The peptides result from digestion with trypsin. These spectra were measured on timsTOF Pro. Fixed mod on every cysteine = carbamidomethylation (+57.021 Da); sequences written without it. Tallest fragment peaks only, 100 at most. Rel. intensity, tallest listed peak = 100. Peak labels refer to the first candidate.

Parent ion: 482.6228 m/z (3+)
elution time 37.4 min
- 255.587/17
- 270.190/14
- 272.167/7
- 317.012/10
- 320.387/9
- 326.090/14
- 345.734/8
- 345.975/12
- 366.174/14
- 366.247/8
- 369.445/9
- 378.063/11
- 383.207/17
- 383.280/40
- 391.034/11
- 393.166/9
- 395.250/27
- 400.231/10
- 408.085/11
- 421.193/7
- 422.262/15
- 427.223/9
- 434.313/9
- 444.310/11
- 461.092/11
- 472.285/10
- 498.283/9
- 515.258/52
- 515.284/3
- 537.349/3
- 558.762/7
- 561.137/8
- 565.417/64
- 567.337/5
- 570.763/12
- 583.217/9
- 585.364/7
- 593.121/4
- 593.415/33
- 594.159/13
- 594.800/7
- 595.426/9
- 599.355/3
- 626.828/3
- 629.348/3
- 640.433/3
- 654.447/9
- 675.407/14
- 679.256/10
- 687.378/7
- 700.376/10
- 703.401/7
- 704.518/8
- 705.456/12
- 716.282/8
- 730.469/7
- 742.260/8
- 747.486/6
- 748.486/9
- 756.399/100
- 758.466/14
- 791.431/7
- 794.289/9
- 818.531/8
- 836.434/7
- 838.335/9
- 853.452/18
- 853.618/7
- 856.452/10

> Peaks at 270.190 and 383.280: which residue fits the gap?
With a residue mass of 113.084, leucine or isoleucine (L/I) matches the gap of 113.090.

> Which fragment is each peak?
272.167 [y(2)], 400.231 [y(3)], 515.258 [y(4)], 756.399 [y(7)], 853.452 [y(8)], 427.223 [y(8)²⁺], 270.190 [b(2)], 383.280 [b(3)], 593.415 [b(5)], 345.734 [b(6)²⁺], 747.486 [b(7)], 818.531 [b(8)], 383.207 [y(3)-NH3], 836.434 [y(8)-NH3], 366.247 [b(3)-NH3], 730.469 [b(7)-NH3], 565.417 [a(5)]

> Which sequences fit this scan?
  LRIPLPGAIDQPR, probability 99%